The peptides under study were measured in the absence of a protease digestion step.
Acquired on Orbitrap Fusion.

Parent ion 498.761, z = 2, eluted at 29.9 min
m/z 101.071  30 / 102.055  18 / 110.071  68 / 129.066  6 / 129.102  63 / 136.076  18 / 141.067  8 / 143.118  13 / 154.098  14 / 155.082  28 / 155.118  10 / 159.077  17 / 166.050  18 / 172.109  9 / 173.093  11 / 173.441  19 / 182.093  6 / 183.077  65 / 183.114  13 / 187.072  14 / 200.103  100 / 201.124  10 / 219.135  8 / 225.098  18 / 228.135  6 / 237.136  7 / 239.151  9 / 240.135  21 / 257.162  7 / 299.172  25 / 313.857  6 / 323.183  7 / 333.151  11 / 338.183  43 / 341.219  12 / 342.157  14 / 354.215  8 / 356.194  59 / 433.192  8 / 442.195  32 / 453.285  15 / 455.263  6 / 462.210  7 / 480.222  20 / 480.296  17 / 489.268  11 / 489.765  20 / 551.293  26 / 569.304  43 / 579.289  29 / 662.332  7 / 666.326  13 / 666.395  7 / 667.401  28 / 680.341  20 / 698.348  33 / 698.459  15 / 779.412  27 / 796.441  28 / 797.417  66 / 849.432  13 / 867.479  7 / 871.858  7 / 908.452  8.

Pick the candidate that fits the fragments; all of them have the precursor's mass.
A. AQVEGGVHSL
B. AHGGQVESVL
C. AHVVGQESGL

A. Totals of matched b and y ions: 8 for A, 0 for B and 0 for C.

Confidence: 0.99
Peak annotations: 200.103 = b2 | 110.071 = imm(H) | 797.417 = y8 | 183.077 = b2-NH3 | 356.194 = y3 | 569.304 = y6 | 338.183 = y3-H2O | 698.348 = y7 | 101.071 = imm(Q) | 779.412 = y8-H2O | 551.293 = y6-H2O | 299.172 = b3 | 680.341 = y7-H2O | 102.055 = imm(E) | 225.098 = internal-HS | 159.077 = internal-EG-CO | 187.072 = internal-EG | 201.124 = y2-H2O | 172.109 = a2 | 908.452 = y9-NH3 | 219.135 = y2 | 237.136 = internal-VH | 228.135 = internal-QV | 182.093 = b2-H2O | 455.263 = y4